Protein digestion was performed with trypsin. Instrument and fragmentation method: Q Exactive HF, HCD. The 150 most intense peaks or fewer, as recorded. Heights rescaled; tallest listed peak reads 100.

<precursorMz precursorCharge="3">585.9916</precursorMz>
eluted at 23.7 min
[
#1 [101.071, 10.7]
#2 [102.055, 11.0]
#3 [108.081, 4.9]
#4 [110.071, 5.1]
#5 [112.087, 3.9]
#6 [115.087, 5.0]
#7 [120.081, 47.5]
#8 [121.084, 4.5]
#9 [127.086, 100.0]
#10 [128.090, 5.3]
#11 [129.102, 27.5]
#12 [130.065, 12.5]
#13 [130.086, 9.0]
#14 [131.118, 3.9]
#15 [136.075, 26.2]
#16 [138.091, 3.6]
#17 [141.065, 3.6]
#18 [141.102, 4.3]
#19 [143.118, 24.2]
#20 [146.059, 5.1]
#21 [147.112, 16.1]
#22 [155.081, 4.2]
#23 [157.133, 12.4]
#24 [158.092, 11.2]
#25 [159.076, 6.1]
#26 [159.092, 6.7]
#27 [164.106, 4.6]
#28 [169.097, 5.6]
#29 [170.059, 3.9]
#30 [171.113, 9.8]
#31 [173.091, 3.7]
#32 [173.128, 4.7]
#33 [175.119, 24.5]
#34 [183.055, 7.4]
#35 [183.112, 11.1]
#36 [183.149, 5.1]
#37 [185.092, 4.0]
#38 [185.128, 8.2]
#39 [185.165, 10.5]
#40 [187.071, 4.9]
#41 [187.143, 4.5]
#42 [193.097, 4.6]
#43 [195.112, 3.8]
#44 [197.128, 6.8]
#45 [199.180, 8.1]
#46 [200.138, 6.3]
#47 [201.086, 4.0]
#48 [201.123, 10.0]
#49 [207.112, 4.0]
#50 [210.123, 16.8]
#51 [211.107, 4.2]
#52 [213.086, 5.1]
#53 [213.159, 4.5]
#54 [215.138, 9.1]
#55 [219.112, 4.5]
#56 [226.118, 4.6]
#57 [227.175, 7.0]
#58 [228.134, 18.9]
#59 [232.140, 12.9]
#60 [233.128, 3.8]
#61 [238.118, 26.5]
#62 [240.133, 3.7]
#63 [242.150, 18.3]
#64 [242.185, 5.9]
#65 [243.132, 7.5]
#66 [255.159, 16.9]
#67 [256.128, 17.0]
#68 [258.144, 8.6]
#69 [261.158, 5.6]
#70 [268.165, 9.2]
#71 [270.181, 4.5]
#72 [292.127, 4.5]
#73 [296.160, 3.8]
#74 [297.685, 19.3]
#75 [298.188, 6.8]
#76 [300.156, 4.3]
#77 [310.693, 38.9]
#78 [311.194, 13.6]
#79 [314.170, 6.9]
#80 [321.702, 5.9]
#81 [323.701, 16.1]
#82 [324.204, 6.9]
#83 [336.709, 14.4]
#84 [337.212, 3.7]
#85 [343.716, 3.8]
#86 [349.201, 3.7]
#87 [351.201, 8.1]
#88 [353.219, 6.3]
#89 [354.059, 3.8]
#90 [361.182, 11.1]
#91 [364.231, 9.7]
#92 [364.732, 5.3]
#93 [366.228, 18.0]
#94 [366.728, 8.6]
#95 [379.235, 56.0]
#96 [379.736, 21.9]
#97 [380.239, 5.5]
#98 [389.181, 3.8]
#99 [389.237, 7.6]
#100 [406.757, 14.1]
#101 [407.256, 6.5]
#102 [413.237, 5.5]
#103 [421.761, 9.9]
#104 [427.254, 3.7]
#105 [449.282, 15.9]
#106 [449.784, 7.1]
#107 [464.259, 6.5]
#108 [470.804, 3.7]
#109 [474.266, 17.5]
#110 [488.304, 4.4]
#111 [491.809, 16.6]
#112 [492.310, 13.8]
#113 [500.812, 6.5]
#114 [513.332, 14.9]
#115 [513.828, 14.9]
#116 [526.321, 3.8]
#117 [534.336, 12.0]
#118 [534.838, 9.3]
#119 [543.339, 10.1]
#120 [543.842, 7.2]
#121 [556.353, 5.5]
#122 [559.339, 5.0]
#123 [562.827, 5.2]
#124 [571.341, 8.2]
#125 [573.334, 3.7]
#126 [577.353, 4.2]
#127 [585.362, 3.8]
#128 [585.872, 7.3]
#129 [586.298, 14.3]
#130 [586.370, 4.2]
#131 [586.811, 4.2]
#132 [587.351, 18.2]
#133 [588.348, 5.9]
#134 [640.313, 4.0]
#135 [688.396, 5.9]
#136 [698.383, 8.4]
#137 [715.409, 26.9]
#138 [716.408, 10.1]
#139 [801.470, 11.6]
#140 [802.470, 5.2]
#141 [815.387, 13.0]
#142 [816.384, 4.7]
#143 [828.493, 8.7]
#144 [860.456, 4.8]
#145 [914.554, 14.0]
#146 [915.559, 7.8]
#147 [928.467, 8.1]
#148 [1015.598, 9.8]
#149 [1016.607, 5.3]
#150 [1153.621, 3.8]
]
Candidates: {"LKGNTGEN[+0.9840]LLQLLEGR": "weak", "LKGN[+0.9840]TGENLLQLLEGR": "weak"}
Positional isomers that this scan does not fully resolve.
Labelled peaks under the best match:
715.41 y6
175.12 y1
474.27 y4
815.39 b8
232.14 y2
158.09 y1-NH3
361.18 y3
102.06 imm(E)
101.07 imm(Q)
716.41 y6 M+1
828.49 y7
928.47 b9
242.19 b2
816.38 b8 M+1
141.10 b3-H2O++
112.09 imm(R-NH3)
349.20 y6-H2O++